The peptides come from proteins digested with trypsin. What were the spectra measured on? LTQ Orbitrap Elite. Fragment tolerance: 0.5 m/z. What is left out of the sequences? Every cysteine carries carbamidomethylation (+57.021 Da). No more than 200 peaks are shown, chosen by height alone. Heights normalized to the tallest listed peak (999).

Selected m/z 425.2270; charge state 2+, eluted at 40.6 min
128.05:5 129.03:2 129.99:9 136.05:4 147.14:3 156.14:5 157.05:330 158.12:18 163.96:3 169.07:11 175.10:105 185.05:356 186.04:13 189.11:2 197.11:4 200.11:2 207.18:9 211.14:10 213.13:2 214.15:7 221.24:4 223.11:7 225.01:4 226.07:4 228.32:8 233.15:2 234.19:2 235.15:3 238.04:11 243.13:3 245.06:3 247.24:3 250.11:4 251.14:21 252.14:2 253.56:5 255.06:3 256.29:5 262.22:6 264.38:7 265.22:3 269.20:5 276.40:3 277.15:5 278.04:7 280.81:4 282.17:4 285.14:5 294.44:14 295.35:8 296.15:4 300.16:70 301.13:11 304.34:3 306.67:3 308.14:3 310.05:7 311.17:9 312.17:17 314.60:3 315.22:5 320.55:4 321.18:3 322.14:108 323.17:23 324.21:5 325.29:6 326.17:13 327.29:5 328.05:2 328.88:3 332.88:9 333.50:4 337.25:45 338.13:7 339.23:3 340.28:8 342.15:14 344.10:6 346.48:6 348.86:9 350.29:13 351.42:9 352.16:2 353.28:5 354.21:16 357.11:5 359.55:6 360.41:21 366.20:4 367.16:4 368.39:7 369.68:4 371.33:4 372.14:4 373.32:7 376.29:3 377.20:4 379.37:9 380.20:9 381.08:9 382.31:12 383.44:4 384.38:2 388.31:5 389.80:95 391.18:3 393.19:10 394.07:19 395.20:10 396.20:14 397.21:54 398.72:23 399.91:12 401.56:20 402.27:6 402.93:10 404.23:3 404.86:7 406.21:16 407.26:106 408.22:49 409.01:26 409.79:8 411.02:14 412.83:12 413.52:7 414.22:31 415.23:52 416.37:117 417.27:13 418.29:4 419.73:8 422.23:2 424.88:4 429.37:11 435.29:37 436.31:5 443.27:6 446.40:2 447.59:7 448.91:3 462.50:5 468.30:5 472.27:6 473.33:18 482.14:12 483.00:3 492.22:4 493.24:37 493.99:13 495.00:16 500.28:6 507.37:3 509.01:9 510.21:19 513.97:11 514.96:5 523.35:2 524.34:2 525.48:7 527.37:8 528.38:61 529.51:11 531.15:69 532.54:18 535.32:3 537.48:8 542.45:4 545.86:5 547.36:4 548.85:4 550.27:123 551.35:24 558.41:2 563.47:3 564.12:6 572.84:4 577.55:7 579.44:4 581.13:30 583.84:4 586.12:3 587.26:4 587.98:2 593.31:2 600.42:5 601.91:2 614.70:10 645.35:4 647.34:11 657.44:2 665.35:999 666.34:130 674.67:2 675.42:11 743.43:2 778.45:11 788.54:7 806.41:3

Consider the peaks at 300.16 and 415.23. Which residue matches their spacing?
Spacing 115.07 -> aspartate (D), residue mass 115.03.

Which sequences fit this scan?
ALDDLFR (prob. 99%)

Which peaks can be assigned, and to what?
y5	665.35
b2	185.05
a2	157.05
y5+i	666.34
y4	550.27
parent-H2O^2	416.37
y2	322.14
y1	175.10
y6^2	389.80
b3	300.16
b5	528.38
b4-H2O	397.21
b4	415.23
y3	435.29
y4+i	551.35
b5+i	529.51
y3+i	436.31

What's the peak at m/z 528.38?
You are looking at b5 at m/z 528.38, which corresponds to the first 5 residues (ALDDL), charge 1+.

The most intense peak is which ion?
The signal at m/z 665.35 is annotated y5: the last 5 residues (DDLFR), charge 1+.